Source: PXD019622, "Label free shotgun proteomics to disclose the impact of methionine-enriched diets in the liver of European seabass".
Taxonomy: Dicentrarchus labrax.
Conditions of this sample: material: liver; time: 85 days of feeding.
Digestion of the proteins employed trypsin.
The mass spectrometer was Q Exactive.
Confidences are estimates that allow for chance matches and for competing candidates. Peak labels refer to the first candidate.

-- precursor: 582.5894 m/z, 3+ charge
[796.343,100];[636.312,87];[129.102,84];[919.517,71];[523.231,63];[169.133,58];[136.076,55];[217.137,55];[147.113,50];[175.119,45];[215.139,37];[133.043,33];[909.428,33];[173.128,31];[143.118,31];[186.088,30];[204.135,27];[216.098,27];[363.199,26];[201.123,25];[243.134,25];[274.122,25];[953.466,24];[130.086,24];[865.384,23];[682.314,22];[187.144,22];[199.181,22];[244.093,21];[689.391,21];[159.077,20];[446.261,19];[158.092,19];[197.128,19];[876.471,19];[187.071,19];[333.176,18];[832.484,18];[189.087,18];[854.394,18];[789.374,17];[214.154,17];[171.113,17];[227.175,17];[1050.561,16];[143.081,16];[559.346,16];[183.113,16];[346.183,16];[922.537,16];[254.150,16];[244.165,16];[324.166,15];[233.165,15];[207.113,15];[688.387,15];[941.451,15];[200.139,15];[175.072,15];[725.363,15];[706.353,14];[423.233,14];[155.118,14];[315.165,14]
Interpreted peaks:
y1 175.119
y3 363.199
y4 523.231
y5 636.312
y6 796.343
y7 909.428
b2 175.072
y1-NH3 158.092
C(cam) immonium 133.043
Proposed peptides:
  SSFSNQGEIC[+57.0215]LC[+57.0215]TSR [99%]
PTMs: carbamidomethylation on C10 and carbamidomethylation on C12 | Molecular formula: C69H112N22O27S2 | Theoretical neutral mass: 1744.7509 Da | Cleavages seen: 7 of 14 | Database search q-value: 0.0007 | Protein match: 2-aminomuconic semialdehyde dehydrogenase (aldh8a1, A0A8C4E694) | Taxon: Dicentrarchus labrax | Neutral mass: 1744.746 Da | Stretches of unproven order: F3-E8, T13-S14